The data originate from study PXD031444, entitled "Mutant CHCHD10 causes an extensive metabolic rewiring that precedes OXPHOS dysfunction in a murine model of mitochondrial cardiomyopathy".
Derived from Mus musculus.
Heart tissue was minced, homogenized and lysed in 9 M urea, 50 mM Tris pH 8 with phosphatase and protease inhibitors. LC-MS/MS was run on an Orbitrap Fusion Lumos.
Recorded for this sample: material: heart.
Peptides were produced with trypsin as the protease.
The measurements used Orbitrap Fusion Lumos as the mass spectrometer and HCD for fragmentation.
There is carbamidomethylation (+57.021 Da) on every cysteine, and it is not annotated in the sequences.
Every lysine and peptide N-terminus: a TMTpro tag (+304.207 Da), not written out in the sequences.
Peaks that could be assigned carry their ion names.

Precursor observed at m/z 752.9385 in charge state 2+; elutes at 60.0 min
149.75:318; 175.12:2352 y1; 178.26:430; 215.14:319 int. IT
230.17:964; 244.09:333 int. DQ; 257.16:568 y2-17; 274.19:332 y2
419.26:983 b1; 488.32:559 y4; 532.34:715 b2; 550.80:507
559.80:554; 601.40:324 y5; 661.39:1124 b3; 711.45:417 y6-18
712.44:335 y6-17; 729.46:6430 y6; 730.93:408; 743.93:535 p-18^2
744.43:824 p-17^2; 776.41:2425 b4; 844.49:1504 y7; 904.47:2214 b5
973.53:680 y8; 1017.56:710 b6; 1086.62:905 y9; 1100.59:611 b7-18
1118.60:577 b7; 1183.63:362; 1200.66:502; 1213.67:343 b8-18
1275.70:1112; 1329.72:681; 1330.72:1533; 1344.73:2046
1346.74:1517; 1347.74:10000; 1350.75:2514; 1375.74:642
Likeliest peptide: NLEDQITLVR (confidence 99%)
Modifications: only the fixed ones | Molecular formula: C59[13C]7H114N16[15N]2O21 | Theoretical neutral mass: 1503.8581 Da | Share of listed intensity explained: 52% | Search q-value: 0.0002 | Neutral mass: 1503.862 Da